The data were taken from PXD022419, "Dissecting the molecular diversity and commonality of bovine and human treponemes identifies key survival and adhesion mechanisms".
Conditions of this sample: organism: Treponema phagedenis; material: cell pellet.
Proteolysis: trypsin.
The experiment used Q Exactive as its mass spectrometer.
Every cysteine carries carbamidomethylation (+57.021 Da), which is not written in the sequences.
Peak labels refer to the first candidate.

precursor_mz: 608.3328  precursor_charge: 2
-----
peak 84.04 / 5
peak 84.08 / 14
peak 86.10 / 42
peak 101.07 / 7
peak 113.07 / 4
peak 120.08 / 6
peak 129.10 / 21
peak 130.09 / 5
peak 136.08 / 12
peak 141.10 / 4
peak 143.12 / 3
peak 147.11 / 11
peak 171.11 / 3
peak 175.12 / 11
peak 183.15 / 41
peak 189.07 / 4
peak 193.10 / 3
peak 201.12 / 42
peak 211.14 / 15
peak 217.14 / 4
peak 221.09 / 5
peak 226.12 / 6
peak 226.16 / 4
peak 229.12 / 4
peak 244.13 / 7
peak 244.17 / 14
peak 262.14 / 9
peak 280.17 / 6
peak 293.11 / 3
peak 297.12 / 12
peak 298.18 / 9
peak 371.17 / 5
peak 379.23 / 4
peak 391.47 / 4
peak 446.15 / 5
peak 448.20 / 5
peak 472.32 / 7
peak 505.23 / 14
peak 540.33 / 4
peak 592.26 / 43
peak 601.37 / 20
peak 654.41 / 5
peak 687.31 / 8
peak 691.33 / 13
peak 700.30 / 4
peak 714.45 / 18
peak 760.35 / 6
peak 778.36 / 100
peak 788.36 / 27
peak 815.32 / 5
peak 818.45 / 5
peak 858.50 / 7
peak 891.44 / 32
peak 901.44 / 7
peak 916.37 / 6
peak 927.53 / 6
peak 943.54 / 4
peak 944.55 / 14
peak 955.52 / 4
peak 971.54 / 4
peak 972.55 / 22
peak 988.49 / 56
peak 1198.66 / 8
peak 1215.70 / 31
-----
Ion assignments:
mz,ion
86.10,imm(L/I)
601.37,y5+
714.45,y6+
84.08,imm(K-NH3)
175.12,y1+
472.32,y4+
84.04,imm(E-H2O)
ID: EEDKIEALIR (good, 90%)
Molecular formula: C52H90N14O19 | Theoretical neutral mass: 1214.6507 Da | Share of listed intensity explained: 14% | Bonds covered: 4 of 9 | Neutral mass: 1214.651 Da | Order not fixed by the main ion series: E1-K4, A7-I9
Probable second peptide in the scan: DIPLSVSGGEDK (2+, m/z 608.81): y1+ 147.11, b2+ 229.12, y2+ 262.14, y4+ 448.20, y5+ 505.23, y6+ 592.26, y7+ 691.33, y8+ 778.36, y9+ 891.44, y10+ 988.49